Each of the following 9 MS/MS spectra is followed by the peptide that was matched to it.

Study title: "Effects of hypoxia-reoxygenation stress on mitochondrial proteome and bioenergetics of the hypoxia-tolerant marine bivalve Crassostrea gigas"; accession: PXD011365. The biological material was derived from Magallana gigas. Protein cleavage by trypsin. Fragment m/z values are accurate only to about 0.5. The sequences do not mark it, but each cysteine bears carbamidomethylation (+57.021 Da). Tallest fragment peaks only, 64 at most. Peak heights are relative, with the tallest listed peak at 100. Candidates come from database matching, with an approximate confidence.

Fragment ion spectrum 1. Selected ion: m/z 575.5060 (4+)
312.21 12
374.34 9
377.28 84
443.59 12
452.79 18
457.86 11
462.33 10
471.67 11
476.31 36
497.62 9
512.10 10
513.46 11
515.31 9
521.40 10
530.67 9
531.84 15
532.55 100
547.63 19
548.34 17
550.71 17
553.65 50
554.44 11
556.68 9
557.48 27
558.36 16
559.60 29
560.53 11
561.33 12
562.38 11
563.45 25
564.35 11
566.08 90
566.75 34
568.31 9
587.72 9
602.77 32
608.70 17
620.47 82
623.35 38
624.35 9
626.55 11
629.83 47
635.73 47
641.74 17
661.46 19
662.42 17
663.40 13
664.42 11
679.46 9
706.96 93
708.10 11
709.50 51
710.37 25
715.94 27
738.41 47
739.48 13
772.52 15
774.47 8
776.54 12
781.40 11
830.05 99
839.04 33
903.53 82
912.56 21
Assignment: EPYSPHQHPENNMDFVMAR (prob. 90%)
Explained intensity: 29%; Bonds covered: 5 of 18; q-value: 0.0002
Peak labels: 830.05 -> b14-H2O++; 706.96 -> b12-H2O++; 377.28 -> y3; 738.41 -> y6; 623.35 -> y5; 476.31 -> y4; 839.04 -> b14++; 715.94 -> b12++; 739.48 -> y6 isotope; 781.40 -> b13++; 624.35 -> y5 isotope

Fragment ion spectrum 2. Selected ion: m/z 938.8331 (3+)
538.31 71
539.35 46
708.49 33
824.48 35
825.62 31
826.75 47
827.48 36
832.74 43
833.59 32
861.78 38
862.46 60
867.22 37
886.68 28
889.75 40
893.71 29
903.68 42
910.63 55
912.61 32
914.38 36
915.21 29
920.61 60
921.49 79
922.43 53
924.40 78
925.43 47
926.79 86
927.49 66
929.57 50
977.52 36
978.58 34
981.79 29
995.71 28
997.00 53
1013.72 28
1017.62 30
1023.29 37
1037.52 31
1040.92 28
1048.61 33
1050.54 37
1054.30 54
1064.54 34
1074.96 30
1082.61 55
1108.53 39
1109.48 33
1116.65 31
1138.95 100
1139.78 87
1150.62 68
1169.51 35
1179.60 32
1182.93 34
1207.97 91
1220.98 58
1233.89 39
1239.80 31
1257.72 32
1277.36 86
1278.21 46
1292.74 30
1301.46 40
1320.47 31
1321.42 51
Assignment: VNPEVVNSVVIGNVIQASATDGIYISR (prob. 90%)
Explained intensity: 30%; Bonds covered: 10 of 26; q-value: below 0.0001
Peak labels: 1138.95 -> y22++ or b23++; 1277.36 -> b25++; 924.40 -> y8; 538.31 -> y4; 1150.62 -> b11; 1220.98 -> b24++; 1082.61 -> y10 or b22++; 910.63 -> b18++; 1054.30 -> b21++; 925.43 -> y8 isotope; 889.75 -> y17++; 1301.46 -> y25++; 867.22 -> b17++; 708.49 -> y6; 1037.52 -> b10; 995.71 -> y9

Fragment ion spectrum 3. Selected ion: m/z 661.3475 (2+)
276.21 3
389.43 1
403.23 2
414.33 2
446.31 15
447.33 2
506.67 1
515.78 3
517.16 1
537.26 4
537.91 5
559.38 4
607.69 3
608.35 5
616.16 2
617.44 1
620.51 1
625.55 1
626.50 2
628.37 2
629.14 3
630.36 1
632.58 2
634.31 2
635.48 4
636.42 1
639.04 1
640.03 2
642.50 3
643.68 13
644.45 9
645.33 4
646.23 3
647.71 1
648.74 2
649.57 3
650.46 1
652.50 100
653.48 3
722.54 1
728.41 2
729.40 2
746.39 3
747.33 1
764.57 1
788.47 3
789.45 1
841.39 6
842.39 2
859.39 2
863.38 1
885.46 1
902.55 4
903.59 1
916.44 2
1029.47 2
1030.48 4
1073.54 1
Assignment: QYQNQTIGLTR (prob. 99%)
Explained intensity: 58%; Bonds covered: 6 of 10; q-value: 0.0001
Peak labels: 652.50 -> p-H2O++; 446.31 -> y4; 559.38 -> y5; 902.55 -> y8; 1030.48 -> y9; 746.39 -> b6-NH3; 276.21 -> y2; 515.78 -> y9++; 788.47 -> y7; 642.50 -> y6-H2O; 859.39 -> b7-NH3; 447.33 -> y4 isotope; 903.59 -> y8 isotope; 789.45 -> y7 isotope; 747.33 -> b6-NH3 isotope

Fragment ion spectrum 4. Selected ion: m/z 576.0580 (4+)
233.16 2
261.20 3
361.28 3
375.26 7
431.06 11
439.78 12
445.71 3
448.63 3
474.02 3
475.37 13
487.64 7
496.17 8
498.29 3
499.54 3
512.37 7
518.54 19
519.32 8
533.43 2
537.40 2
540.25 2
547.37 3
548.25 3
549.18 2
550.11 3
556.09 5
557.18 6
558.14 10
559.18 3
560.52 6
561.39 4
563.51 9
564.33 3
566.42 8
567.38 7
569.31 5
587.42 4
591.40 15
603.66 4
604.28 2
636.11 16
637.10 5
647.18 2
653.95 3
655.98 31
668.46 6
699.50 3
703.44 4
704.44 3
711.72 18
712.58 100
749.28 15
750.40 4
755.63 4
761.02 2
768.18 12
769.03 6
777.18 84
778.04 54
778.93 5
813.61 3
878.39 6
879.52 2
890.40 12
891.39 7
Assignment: RYSDNLELEDAVHTAILTLK (prob. 99%)
Explained intensity: 55%; Bonds covered: 8 of 19; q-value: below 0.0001
Peak labels: 712.58 -> y13++; 777.18 -> y14++; 655.98 -> y12++; 518.54 -> y14+++; 636.11 -> b5; 591.40 -> y11++; 749.28 -> b6; 475.37 -> y13+++; 439.78 -> b7++; 890.40 -> y16++; 768.18 -> y14-H2O++; 878.39 -> b7; 637.10 -> b5 isotope; 587.42 -> y5; 750.40 -> b6 isotope; 361.28 -> y3

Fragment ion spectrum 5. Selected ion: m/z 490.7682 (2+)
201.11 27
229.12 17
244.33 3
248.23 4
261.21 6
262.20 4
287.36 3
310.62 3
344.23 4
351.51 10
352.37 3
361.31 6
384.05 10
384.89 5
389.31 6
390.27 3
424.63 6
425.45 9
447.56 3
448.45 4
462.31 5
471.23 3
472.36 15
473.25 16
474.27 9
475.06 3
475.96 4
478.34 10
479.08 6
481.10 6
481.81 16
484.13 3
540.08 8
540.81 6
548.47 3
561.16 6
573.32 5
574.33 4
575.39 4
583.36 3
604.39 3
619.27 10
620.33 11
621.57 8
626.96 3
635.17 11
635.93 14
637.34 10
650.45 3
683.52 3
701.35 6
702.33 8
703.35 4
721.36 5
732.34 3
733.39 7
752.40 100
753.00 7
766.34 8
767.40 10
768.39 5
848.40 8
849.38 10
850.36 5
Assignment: DIDYLLTK (prob. 99%)
Explained intensity: 38%; Bonds covered: 4 of 7; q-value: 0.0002
Peak labels: 752.40 -> y6; 201.11 -> a2; 229.12 -> b2; 481.81 -> p-H2O++; 620.33 -> b5; 637.34 -> y5; 733.39 -> b6; 361.31 -> y3; 248.23 -> y2

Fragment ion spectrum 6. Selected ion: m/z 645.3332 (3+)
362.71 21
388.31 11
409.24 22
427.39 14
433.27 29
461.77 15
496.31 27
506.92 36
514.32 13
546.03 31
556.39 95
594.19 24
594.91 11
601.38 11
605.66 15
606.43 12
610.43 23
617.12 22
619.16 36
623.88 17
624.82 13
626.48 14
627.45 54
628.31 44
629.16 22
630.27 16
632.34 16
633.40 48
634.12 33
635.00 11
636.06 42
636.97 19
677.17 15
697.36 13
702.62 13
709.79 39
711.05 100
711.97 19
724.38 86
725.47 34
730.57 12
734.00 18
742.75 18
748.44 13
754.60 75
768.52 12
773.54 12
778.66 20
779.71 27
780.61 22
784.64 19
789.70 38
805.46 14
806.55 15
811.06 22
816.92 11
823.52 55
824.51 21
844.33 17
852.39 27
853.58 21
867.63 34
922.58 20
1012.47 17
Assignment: EALLSPLVVCQPSMSFR (prob. 99%)
Explained intensity: 46%; Bonds covered: 9 of 16; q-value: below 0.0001
Peak labels: 711.05 -> y12++; 556.39 -> y9++; 724.38 -> y6; 754.60 -> y13++ or b14-H2O++; 823.52 -> b8; 627.45 -> y5; 506.92 -> y8++; 725.47 -> y6 isotope; 867.63 -> y15++; 496.31 -> b5-H2O; 852.39 -> y7; 409.24 -> y3; 811.06 -> y14++; 824.51 -> b8 isotope; 362.71 -> y6++ or b7++; 922.58 -> b9; 1012.47 -> y8; 461.77 -> b9++; 805.46 -> b8-H2O; 514.32 -> b5

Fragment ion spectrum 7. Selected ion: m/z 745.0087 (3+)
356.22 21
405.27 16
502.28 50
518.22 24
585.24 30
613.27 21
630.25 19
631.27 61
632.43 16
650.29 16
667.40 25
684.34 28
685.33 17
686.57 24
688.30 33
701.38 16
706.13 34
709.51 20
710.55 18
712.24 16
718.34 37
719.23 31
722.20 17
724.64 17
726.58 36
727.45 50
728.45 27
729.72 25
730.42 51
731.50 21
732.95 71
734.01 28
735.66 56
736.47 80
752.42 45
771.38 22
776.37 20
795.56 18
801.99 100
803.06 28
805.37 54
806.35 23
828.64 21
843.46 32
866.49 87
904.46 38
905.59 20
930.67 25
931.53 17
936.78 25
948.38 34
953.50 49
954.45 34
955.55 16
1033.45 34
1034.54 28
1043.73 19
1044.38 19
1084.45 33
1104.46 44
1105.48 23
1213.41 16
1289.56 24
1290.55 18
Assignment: ESMTQEPVEETELVEEPEK (prob. 90%)
Explained intensity: 28%; Bonds covered: 5 of 18; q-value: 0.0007
Peak labels: 801.99 -> b14++; 866.49 -> b15++; 631.27 -> y5; 730.42 -> y6; 502.28 -> y4; 752.42 -> b13++; 706.13 -> b6; 688.30 -> b6-H2O; 843.46 -> y7; 731.50 -> y6 isotope; 613.27 -> y5-H2O; 356.22 -> y3-NH3; 632.43 -> y5 isotope

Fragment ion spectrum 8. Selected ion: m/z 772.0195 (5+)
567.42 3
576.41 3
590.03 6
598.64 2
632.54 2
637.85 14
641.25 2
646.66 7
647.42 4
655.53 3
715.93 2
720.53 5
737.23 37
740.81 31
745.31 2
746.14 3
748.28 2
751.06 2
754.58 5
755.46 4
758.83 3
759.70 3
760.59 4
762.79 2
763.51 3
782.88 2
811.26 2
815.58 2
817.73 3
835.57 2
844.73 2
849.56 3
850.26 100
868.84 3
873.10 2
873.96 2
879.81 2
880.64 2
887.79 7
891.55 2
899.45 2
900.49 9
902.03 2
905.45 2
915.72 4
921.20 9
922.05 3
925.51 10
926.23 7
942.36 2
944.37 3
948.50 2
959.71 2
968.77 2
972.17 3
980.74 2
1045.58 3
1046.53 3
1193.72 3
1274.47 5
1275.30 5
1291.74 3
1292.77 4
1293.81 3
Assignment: ASPLLHTNFNTLPPALIIIAELDALRDEGIAYHEK (prob. 90%)
Explained intensity: 37%; Bonds covered: 6 of 34; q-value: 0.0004
Peak labels: 850.26 -> y23+++; 921.20 -> y25+++; 720.53 -> b7; 1274.47 -> y23++; 1292.77 -> b12-NH3; 760.59 -> y6; 576.41 -> y4; 972.17 -> y17++; 1291.74 -> b12-H2O; 1293.81 -> b12-NH3 isotope

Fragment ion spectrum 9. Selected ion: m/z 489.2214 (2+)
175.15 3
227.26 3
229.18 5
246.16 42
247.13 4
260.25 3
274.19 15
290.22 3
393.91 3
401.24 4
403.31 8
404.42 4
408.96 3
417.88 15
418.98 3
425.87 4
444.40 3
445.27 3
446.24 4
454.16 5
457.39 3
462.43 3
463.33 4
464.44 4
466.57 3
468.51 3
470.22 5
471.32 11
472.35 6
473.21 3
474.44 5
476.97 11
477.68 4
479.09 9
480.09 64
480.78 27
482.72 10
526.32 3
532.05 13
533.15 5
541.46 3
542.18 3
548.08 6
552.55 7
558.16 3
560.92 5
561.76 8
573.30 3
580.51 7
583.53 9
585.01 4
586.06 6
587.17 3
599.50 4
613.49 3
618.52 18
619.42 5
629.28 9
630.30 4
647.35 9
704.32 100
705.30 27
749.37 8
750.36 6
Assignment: CIGDELDR (prob. 99%)
Explained intensity: 47%; Bonds covered: 6 of 7; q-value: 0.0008
Peak labels: 704.32 -> y6; 480.09 -> p-H2O++; 246.16 -> a2; 705.30 -> y6 isotope; 274.19 -> b2; 629.28 -> y5-H2O; 647.35 -> y5; 403.31 -> y3; 446.24 -> b4; 175.15 -> y1; 290.22 -> y2